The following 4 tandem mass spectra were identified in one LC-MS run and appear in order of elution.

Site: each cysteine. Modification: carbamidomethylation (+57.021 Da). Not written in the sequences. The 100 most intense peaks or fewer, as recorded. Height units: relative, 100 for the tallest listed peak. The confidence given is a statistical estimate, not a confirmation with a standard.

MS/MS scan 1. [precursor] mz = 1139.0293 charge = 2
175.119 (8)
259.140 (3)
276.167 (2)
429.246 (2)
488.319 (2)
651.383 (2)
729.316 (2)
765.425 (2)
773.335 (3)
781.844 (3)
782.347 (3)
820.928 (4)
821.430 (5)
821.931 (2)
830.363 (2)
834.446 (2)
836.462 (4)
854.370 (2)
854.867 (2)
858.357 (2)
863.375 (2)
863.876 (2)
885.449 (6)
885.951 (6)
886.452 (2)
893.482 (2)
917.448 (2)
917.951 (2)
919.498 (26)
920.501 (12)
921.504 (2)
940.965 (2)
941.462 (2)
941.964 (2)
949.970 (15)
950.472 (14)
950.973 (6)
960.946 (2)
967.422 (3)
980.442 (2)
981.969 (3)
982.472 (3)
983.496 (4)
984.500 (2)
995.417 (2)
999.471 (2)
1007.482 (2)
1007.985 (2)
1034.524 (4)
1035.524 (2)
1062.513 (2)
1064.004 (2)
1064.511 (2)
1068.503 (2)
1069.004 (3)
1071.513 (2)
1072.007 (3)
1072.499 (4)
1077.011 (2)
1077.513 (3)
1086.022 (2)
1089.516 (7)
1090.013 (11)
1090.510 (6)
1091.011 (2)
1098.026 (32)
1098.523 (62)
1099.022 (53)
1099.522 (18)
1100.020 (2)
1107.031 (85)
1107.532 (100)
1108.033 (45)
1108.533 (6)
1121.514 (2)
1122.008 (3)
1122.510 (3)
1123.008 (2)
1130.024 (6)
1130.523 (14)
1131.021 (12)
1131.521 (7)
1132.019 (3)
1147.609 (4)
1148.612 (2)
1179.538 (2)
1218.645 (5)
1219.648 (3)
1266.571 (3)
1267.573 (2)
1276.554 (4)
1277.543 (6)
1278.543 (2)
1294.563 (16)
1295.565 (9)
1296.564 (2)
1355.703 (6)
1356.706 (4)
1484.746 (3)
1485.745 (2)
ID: QADEEREHALDM[Oxidation]ANYLVTR - very high
Ions assigned: y1 (175.119) | y2-17 (259.140) | y2 (276.167) | y4 (488.319) | y5 (651.383) | b6 (729.316) | y6 (765.425) | a7 (830.363) | y7 (836.462) | b7 (858.357) | y15-64^2 (885.449) | y15-64^2 iso1 (885.951) | y15-64^2 iso2 (886.452) | y15^2 (917.448) | y15^2 iso1 (917.951) | y8-64 (919.498) | y8-64 iso1 (920.501) | y8-64 iso2 (921.504) | y16-64^2 (949.970) | y16-64^2 iso1 (950.472) | y16-64^2 iso2 (950.973) | a8 (967.422) | y16^2 (981.969) | y16^2 iso1 (982.472) | y8 (983.496) | y8 iso1 (984.500) | b8 (995.417) | y9-64 (1034.524) | y9-64 iso1 (1035.524) | y9 (1098.523) | y9 iso1 (1099.522) | precursor-64^2 (1107.031) | precursor-64^2 iso1 (1107.532) | precursor-64^2 iso2 (1108.033) | precursor-64^2 iso3 (1108.533) | precursor-18^2 (1130.024) | precursor-17^2 (1130.523) | precursor-17^2 iso1 (1131.021) | precursor-17^2 iso2 (1131.521) | precursor-17^2 iso3 (1132.019) | y10-64 (1147.609) | y10-64 iso1 (1148.612) | b10 (1179.538) | y11-64 (1218.645) | y11-64 iso1 (1219.648) | a11 (1266.571) | a11 iso1 (1267.573) | b11-18 (1276.554) | b11-17 (1277.543) | b11-17 iso1 (1278.543) | b11 (1294.563) | b11 iso1 (1295.565) | b11 iso2 (1296.564) | y12-64 (1355.703) | y12-64 iso1 (1356.706) | y13-64 (1484.746) | y13-64 iso1 (1485.745)

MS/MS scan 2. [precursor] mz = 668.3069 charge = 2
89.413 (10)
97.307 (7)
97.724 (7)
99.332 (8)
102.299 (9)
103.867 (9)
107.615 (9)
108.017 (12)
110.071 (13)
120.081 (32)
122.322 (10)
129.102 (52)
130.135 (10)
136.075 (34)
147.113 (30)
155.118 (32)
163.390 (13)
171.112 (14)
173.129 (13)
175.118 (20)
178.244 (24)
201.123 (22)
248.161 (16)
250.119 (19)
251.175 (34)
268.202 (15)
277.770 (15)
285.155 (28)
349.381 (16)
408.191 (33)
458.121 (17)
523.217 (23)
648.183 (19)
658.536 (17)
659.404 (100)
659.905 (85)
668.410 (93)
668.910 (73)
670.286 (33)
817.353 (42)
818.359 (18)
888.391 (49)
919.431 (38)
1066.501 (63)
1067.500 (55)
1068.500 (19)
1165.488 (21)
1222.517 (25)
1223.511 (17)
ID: IGNYAFFDCTK - very high
Ions assigned: imm F (120.081) | y1-18 (129.102) | imm Y (136.075) | y1 (147.113) | b2 (171.112) | y2 (248.161) | b3 (285.155) | y3 (408.191) | y4 (523.217) | y5 (670.286) | y6 (817.353) | y6 iso1 (818.359) | y7 (888.391) | y9 (1165.488) | y10 (1222.517) | y10 iso1 (1223.511)

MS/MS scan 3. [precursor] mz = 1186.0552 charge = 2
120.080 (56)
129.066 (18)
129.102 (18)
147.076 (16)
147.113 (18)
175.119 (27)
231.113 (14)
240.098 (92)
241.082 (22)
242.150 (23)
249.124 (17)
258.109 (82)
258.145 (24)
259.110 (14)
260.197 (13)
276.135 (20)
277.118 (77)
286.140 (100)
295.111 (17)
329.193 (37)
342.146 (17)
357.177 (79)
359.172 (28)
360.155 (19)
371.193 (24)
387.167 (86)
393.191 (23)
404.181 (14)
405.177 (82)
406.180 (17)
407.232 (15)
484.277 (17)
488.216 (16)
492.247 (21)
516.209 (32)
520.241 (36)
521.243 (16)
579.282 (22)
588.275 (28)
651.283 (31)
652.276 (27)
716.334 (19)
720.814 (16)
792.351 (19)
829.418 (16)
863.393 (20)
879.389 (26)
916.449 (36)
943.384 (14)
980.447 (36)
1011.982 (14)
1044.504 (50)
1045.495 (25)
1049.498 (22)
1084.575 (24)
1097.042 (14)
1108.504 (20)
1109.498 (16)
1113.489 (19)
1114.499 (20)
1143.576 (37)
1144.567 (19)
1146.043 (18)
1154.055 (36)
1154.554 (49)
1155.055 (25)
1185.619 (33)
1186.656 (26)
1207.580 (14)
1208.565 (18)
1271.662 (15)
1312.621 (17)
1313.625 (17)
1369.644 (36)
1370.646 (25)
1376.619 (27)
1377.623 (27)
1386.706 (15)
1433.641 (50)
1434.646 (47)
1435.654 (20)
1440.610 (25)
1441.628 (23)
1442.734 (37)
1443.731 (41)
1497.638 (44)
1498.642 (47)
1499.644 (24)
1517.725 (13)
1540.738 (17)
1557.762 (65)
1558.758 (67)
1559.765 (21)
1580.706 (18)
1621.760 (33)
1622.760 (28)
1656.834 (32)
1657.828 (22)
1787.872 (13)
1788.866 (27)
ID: DGLAYMVDGNKVQSLQGSDM[Oxidation]AR - very high
Ions assigned: y1 (175.119) | a3 (258.145) | b3 (286.140) | y3-64 (329.193) | b4 (357.177) | y3 (393.191) | a5 (492.247) | b5 (520.241) | b5 iso1 (521.243) | y6-64 (588.275) | b6 (651.283) | y6 (652.276) | y7-64 (716.334) | y8-64 (829.418) | y9-64 (916.449) | y9 (980.447) | y10-64 (1044.504) | y10 (1108.504) | y10 iso1 (1109.498) | y11-64 (1143.576) | precursor-64^2 (1154.055) | precursor-64^2 iso1 (1154.554) | precursor-64^2 iso2 (1155.055) | y11 (1207.580) | y14-64 (1442.734) | y14-64 iso1 (1443.731) | y15-64 (1557.762) | y15-64 iso1 (1558.758) | y15-64 iso2 (1559.765) | y15 (1621.760) | y15 iso1 (1622.760) | y16-64 (1656.834) | y16-64 iso1 (1657.828) | y17-64 (1787.872) | y17-64 iso1 (1788.866)

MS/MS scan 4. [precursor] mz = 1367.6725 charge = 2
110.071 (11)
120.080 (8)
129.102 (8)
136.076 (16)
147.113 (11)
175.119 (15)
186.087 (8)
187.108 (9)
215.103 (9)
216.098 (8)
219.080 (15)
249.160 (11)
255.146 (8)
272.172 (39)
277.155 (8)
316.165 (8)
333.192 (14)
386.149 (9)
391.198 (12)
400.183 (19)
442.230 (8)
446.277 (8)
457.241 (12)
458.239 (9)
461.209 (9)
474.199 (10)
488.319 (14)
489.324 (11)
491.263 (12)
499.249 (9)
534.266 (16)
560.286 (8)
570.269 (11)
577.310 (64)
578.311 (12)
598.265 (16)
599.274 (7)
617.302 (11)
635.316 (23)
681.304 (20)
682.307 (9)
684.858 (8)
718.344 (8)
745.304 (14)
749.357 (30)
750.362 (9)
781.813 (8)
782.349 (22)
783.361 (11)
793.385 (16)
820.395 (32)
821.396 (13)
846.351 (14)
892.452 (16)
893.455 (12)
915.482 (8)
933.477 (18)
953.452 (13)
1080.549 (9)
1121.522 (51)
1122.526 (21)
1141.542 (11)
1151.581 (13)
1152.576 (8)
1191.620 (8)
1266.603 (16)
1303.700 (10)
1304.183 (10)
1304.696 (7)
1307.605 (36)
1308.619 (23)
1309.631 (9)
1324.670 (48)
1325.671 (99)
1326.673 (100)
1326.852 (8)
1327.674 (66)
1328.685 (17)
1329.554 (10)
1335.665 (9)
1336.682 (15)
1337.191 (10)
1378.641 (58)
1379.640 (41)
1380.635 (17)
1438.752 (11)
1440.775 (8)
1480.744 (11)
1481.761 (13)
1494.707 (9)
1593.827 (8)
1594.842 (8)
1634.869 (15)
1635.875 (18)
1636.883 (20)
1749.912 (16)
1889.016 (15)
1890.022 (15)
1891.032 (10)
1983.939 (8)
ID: M[Oxidation]ALEHM[Oxidation]TPVVLLTDAFIANGSSAWK - high
Ions assigned: imm H (110.071) | imm F (120.080) | y1-18 (129.102) | y1 (147.113) | b2 (219.080) | y2-17 (316.165) | y2 (333.192) | int HM[Oxidation]T (386.149) | b4 (461.209) | y4 (491.263) | b5-64 (534.266) | y5-18 (560.286) | a5 (570.269) | b5 (598.265) | b5 iso1 (599.274) | y6-18 (617.302) | y6 (635.316) | b6-64 (681.304) | b6-64 iso1 (682.307) | b6 (745.304) | y7 (749.357) | y7 iso1 (750.362) | b7-64 (782.349) | y8 (820.395) | y8 iso1 (821.396) | b7 (846.351) | y9 (933.477) | y10 (1080.549) | b10 (1141.542) | y11 (1151.581) | y11 iso1 (1152.576) | y12 (1266.603) | b12-64 (1303.700) | b12-64 iso1 (1304.696) | y14 (1480.744) | y15 (1593.827) | y15 iso1 (1594.842) | y18 (1889.016) | y18 iso1 (1890.022) | y18 iso2 (1891.032)

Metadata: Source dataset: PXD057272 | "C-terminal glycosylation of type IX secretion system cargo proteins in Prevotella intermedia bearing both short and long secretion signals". Biological source: Prevotella intermedia ATCC 25611 = DSM 20706. The sample: strain: ATCC 25611; medium: brain-heart infusion and tryptic soy broth with hemin, vitamin K and cysteine; time: 24 h growth. Enzyme: trypsin. Instrument: Orbitrap Fusion Lumos.